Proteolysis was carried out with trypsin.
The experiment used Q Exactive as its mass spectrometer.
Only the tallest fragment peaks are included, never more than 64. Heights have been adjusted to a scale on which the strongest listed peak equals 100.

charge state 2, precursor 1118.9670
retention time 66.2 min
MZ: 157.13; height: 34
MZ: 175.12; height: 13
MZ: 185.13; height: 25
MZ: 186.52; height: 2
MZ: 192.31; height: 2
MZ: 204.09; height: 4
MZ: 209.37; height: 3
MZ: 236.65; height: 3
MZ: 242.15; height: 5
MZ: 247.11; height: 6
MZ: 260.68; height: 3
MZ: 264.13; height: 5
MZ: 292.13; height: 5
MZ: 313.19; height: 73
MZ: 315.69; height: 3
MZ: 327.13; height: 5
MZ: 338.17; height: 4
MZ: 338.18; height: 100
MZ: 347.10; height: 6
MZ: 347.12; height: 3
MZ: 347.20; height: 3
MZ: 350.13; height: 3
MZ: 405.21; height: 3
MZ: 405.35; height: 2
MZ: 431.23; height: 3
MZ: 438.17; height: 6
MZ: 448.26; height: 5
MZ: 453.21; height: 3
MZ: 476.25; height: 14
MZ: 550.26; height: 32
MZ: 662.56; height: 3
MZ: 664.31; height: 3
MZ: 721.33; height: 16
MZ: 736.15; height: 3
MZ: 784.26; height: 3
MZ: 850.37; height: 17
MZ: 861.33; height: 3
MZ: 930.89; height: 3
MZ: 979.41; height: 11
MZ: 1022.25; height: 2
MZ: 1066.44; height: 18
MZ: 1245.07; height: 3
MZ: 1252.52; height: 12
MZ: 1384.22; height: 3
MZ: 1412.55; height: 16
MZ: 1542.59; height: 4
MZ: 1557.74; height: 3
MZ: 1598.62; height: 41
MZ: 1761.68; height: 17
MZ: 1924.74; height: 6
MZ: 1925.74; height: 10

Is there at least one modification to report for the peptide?
Yes, the peptide has carbamidomethylation on C8.

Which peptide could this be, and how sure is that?
#1 AIQYYGEC(+57.02)WSEEGNPDYR (confidence 0.99)

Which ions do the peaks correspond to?
a2 157.13, y1 175.12, b2 185.13, internal-IQ 242.15, internal-QY-CO 264.13, internal-QY 292.13, b3 313.19, internal-YY 327.13, y2 338.18, internal-GEC(+57.02) 347.10, internal-C(+57.02)W 347.12, internal-YGE 350.13, internal-IQY 405.21, a4 448.26, y3 453.21, b4 476.25, y4 550.26, y5 664.31, y6 721.33, y7 850.37, y8 979.41, y9 1066.44, y10 1252.52, y11 1412.55, y13 1598.62, y14 1761.68, y15 1924.74, y15 13C 1925.74

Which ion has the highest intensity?
At m/z 338.18: y2, corresponding to the last 2 residues (YR), charge 1+.

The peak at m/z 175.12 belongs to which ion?
mz=175.12; ion=y1; description=the last residue (R), charge 1+

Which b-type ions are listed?
b2, b3 and b4.